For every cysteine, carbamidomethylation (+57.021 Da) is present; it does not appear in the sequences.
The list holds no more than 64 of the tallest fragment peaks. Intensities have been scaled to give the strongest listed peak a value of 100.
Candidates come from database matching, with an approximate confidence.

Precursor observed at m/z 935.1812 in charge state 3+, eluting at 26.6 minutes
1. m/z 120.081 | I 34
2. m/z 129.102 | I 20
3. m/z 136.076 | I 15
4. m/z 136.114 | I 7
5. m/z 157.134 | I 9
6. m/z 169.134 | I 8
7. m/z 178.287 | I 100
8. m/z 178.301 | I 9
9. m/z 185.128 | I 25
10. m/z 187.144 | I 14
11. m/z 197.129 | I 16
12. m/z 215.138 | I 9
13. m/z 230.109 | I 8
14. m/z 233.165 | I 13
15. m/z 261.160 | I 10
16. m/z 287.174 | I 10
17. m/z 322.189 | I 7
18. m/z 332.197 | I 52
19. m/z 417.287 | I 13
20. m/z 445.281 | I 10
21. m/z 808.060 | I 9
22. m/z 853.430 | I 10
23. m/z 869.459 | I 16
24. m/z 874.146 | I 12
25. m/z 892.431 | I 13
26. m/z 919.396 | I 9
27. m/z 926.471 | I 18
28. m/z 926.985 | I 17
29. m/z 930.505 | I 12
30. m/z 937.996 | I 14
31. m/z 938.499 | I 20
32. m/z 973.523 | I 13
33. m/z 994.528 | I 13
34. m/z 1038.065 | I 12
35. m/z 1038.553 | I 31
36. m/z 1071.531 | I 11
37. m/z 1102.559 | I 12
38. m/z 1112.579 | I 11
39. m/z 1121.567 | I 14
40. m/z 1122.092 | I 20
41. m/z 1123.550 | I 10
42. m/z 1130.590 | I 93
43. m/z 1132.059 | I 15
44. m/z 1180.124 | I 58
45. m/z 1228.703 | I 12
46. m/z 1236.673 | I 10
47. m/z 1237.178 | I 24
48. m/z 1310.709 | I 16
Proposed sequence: LAFLVGQSIHREPNLSLSNRLYYL
Probability correct: 0.90
Runners-up: n/a
Elemental formula: C129H203N35O35
Calculated mass: 2802.5181 Da
Precursor mass error: +1.3 ppm
Explained intensity: 52%
Backbone bonds with an ion: 8 of 23
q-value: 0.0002
Protein: Piwi-like protein 1 (Piwil1, Q9JMB7)
Protein positions: 839-862
Ions assigned: 1130.59 = y19^2 | 1180.12 = y20^2 | 332.20 = b3 | 120.08 = imm. F | 185.13 = b2 | 1237.18 = y21^2 M+1 | 938.50 = y15^2 M+1 | 1122.09 = y19-NH3^2 | 869.46 = y14^2 | 136.08 = imm. Y | 938.00 = y15^2 | 994.53 = y16^2 | 973.52 = b18-NH3^2 | 417.29 = a4 | 233.17 = int FL-CO | 1038.07 = y17^2 | 445.28 = b4 | 1236.67 = y21^2 | 261.16 = int FL | 157.13 = a2

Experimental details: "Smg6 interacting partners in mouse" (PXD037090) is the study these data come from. Species of origin: Mus musculus. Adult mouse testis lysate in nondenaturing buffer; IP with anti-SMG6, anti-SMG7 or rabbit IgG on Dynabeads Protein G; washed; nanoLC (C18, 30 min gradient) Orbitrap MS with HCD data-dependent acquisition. Recorded for this sample: material: chromatoid body from testis; genotype: Smg6 germ-cell conditional knockout (Ngn3-Cre); extract: DDX4 immunoprecipitation (chromatoid body isolation). The peptides come from proteins digested with trypsin. Fragmentation by HCD; spectra measured on LTQ Orbitrap Elite.